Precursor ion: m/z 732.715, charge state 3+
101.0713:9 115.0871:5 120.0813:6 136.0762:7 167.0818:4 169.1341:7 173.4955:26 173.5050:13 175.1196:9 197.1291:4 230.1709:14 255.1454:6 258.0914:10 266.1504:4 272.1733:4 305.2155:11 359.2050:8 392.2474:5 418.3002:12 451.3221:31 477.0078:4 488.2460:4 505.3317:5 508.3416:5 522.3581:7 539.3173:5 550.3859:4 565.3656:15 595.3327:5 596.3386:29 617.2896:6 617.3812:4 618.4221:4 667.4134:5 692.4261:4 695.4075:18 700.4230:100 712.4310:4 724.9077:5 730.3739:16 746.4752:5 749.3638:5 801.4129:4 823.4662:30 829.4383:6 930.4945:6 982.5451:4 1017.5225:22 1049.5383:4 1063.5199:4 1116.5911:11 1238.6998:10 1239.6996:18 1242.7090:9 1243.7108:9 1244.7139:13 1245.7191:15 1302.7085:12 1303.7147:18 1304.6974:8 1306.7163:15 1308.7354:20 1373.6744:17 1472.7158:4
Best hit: [+304.2071]-SFGVQPC[+57.0215]VSTVLEEPSR, 0.95; else [+304.2071]-SFGVQPC[+57.0215]VSTVLEESPR, 0.05
The order of two neighbouring residues is in doubt.
Modifications: a TMTpro tag on the N-terminus and carbamidomethylation on C7
Calculated monoisotopic mass: 2195.1217 Da
Cleavages seen: 14 of 16
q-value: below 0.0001
Ions assigned for the leading candidate:
  823.4662 b5+
  596.3386 b3+
  1017.5225 y9+
  695.4075 b4+
  1373.6744 y12+
  730.3739 y6+
  305.2155 tag ion
  1116.5911 y10+
  101.0713 Imm-Q
  175.1196 y1+
  359.2050 y3+
  829.4383 y7+
  617.2896 y5+
  930.4945 y8+
  120.0813 Imm-F
  392.2474 b1+
  539.3173 b2+
  667.4134 a4+
  488.2460 y4+
  1063.5199 b7-NH3+

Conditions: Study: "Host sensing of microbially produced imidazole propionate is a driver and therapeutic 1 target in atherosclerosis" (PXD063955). Species sampled: Mus musculus. Protease used: trypsin. Measured on Orbitrap Fusion (HCD).